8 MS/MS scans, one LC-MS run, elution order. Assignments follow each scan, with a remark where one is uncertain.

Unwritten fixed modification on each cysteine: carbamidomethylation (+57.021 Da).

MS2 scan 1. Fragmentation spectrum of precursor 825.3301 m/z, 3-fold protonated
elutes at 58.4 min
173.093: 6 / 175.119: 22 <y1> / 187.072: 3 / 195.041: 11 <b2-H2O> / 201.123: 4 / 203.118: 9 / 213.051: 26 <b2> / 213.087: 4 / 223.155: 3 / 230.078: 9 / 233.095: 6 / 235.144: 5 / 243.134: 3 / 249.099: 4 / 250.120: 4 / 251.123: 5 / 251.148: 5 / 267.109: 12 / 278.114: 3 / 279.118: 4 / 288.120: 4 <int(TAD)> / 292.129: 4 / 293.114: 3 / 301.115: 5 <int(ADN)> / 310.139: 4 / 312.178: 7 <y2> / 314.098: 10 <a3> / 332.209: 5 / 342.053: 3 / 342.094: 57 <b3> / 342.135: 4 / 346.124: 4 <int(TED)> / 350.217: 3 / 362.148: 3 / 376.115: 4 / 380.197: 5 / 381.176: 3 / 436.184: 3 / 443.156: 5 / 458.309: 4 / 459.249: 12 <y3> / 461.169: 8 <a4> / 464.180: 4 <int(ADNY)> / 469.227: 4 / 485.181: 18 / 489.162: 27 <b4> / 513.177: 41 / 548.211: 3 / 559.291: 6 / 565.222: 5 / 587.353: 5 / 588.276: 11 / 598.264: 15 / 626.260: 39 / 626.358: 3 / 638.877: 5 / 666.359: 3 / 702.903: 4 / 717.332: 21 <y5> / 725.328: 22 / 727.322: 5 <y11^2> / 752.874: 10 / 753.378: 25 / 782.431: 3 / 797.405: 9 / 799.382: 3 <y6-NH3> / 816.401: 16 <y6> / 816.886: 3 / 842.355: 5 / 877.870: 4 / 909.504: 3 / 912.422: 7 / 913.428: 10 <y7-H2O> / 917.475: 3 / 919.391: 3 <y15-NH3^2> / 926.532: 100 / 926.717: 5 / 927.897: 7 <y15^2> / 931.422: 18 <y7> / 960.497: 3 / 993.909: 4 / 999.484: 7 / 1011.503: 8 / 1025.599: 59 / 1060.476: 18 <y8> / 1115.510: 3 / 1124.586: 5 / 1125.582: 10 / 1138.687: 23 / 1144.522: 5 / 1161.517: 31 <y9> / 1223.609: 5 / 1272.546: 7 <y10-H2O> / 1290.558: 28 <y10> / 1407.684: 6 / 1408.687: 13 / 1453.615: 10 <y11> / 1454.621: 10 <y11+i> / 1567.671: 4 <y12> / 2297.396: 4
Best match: DN[Ammonia-loss]EFMTADNYETEDVEEFHR
Estimated probability: 0.70
Other candidates: none in contention

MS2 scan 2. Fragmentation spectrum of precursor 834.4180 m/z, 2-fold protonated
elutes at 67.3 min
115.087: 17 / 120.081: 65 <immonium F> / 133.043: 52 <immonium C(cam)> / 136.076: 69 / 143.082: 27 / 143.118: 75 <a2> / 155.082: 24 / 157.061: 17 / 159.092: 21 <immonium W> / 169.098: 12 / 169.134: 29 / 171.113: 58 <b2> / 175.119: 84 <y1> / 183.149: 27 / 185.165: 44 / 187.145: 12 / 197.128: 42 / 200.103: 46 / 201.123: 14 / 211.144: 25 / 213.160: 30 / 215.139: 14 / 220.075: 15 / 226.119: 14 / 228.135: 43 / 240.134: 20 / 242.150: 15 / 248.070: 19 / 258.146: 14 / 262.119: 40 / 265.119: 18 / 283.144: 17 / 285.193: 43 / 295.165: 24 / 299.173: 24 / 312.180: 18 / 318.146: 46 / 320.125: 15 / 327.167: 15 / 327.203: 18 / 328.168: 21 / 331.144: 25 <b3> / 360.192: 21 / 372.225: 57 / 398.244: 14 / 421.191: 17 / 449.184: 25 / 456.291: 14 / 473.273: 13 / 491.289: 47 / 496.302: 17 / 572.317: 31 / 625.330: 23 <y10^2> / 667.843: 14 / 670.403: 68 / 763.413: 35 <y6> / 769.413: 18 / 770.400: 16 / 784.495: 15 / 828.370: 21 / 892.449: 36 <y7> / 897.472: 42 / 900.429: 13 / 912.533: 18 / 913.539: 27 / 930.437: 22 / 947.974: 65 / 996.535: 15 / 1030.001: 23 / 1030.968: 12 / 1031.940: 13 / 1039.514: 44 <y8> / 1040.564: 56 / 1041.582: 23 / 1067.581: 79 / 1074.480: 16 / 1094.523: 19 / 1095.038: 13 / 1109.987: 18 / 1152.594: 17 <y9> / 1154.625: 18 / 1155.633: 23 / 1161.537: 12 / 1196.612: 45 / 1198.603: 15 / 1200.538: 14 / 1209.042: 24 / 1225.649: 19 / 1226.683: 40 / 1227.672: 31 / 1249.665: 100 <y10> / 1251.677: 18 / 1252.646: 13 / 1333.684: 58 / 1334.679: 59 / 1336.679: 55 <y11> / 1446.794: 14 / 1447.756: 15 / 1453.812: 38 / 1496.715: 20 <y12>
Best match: AVCSPLFETTWLSR as its M+1 isotope
Estimated probability: 0.99
Other candidates: none in contention
Chemical formula: C75H115N19O22S | Calculated monoisotopic mass: 1665.8185 Da | Backbone bonds with an ion: 8 of 13

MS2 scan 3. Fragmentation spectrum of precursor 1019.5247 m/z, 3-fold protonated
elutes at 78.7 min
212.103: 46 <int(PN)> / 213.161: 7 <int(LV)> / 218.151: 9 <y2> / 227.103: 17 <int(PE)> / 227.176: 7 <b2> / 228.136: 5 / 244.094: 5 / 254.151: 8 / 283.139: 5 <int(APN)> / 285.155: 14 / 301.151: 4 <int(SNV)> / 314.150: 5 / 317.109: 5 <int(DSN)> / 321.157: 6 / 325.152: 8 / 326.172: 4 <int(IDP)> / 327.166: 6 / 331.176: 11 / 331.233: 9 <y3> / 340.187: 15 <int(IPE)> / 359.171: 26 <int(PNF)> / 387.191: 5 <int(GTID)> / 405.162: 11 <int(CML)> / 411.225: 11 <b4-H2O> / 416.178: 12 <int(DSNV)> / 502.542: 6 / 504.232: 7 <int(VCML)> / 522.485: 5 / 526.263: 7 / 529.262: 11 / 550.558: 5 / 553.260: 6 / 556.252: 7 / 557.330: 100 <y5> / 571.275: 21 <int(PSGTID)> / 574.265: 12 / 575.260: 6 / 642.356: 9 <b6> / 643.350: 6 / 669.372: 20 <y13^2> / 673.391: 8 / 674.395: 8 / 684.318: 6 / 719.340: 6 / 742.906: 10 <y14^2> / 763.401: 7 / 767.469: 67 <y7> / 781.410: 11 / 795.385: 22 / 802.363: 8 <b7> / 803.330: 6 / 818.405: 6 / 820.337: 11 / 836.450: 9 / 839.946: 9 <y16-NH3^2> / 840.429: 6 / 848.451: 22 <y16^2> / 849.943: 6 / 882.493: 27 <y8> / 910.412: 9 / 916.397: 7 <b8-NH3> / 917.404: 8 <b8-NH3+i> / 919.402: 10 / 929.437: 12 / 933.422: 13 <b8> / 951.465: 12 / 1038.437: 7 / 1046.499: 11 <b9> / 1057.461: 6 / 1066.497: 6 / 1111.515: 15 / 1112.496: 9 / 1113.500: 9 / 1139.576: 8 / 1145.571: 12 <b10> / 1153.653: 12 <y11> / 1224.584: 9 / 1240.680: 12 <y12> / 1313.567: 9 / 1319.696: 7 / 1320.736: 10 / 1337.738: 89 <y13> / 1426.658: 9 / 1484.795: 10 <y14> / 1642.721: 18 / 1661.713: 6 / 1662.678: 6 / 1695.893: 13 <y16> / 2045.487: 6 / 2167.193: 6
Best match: LIDSNVCMLVGSAPNFPSGTIDPIPEIAK as its M+1 isotope
Estimated probability: 0.99
Other candidates: none in contention
Chemical formula: C135H219N33O43S2 | Calculated monoisotopic mass: 3054.5406 Da | Backbone bonds with an ion: 16 of 28

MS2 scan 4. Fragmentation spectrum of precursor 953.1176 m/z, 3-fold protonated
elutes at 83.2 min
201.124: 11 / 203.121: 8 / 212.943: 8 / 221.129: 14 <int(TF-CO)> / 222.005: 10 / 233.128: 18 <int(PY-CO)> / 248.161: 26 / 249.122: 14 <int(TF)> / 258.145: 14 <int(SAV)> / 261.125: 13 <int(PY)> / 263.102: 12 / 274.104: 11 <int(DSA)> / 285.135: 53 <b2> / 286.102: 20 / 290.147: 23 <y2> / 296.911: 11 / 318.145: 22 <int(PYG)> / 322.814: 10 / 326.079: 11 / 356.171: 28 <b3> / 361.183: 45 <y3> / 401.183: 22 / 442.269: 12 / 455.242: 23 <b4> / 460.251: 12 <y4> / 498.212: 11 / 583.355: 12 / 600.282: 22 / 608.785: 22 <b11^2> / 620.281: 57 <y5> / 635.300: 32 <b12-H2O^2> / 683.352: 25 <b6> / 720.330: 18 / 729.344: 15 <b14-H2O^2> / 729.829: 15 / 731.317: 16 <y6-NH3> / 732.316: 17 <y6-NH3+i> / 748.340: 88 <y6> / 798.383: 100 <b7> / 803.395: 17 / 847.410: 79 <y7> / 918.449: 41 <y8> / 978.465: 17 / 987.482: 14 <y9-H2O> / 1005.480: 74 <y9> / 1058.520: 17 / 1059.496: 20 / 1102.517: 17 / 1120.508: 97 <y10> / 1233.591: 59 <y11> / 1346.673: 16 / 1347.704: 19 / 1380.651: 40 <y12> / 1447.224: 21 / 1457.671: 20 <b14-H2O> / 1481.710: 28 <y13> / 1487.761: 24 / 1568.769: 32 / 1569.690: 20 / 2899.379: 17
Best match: FHAVDLDPYGTASTFLDSAVQCVADR as its M+2 isotope
Estimated probability: 0.99
Other candidates: none in contention
Chemical formula: C125H187N33O42S | Calculated monoisotopic mass: 2854.3232 Da | Backbone bonds with an ion: 18 of 25

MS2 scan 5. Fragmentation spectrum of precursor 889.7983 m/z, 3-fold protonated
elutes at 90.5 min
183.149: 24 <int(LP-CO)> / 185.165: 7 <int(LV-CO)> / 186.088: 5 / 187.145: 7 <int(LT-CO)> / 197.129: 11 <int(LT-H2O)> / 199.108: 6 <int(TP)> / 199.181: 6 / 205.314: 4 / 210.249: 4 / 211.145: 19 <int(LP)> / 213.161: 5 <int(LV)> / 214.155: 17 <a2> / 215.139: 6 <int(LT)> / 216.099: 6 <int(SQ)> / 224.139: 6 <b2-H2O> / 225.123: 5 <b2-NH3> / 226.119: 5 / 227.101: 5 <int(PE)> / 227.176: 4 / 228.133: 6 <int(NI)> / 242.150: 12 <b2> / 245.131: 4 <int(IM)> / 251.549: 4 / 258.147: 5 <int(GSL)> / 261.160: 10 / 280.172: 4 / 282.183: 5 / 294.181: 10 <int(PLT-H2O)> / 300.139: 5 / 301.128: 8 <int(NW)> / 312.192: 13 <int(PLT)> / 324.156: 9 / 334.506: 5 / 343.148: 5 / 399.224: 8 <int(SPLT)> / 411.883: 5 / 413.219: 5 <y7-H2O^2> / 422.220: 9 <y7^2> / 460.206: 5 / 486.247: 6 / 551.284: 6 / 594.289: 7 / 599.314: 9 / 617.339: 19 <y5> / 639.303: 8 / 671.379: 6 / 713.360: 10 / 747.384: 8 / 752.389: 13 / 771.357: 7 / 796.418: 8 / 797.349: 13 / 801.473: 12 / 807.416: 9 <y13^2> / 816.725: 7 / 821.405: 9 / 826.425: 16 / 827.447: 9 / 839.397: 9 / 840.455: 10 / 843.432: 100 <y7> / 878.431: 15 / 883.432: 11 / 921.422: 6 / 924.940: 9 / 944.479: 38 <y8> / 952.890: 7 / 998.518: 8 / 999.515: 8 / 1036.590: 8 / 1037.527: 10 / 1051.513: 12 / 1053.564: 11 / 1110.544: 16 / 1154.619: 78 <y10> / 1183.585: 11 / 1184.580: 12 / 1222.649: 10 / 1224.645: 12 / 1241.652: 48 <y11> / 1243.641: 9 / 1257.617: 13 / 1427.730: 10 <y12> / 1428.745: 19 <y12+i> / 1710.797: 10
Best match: QLPIMGSLVNWWSPLTPESQNIR as its M+1 isotope
Estimated probability: 0.85
Other candidates: none in contention
Chemical formula: C121H188N32O34S | Calculated monoisotopic mass: 2665.3686 Da | Backbone bonds with an ion: 8 of 22

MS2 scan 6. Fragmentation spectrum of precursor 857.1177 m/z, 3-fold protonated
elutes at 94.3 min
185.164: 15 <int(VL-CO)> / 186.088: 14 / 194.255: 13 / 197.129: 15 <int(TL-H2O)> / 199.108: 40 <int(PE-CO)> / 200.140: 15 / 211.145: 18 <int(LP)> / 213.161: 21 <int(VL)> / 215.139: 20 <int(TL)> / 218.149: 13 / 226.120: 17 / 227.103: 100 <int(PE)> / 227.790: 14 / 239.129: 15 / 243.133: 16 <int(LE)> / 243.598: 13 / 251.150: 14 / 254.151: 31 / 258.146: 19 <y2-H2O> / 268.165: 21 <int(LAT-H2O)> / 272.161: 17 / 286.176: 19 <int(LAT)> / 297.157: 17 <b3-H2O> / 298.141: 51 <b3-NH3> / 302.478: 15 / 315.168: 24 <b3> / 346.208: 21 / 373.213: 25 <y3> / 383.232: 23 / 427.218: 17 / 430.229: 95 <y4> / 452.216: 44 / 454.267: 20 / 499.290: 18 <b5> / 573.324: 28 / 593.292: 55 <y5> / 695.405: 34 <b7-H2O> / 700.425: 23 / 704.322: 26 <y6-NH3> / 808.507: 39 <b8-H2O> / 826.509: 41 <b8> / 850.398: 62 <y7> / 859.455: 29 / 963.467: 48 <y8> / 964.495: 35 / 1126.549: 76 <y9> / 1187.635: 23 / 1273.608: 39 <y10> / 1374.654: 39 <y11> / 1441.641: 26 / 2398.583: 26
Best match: QSVLATLLPEAATFYLEQYGPEK as its M+1 isotope
Estimated probability: 0.99
Other candidates: none in contention
Chemical formula: C119H182N26O37 | Calculated monoisotopic mass: 2567.3159 Da | Backbone bonds with an ion: 11 of 22

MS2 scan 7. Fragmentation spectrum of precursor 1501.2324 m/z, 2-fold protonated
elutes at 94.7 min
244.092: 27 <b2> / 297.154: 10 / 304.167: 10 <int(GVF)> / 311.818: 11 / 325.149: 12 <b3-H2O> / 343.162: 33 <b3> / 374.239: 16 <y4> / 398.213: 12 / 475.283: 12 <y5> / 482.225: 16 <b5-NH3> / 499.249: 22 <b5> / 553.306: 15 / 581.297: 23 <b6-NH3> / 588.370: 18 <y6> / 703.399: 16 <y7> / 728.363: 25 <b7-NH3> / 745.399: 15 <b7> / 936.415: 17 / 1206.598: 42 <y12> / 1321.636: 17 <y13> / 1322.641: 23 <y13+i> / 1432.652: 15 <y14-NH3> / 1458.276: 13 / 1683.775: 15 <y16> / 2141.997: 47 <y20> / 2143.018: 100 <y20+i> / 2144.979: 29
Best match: ENVVGVFLPVFDAYQDGPDAYDLTGLGK as its M+2 isotope
Estimated probability: 0.80
Other candidates: EN[Deamidated]VVGVFLPVFDAYQDGPDAYDLTGLGK as its M+1 isotope, probability 0.10

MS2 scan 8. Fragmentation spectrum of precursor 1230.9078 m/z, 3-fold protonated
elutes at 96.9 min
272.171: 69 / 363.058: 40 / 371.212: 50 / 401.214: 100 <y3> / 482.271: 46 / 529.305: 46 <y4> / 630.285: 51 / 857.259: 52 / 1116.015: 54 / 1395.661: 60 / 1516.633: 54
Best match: MPGISAEESGETQTFETEDDILDFLEYLKPER as its M+1 isotope
Estimated probability: 0.55
Other candidates: none in contention

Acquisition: The digest was prepared with trypsin. Fragmentation method: HCD.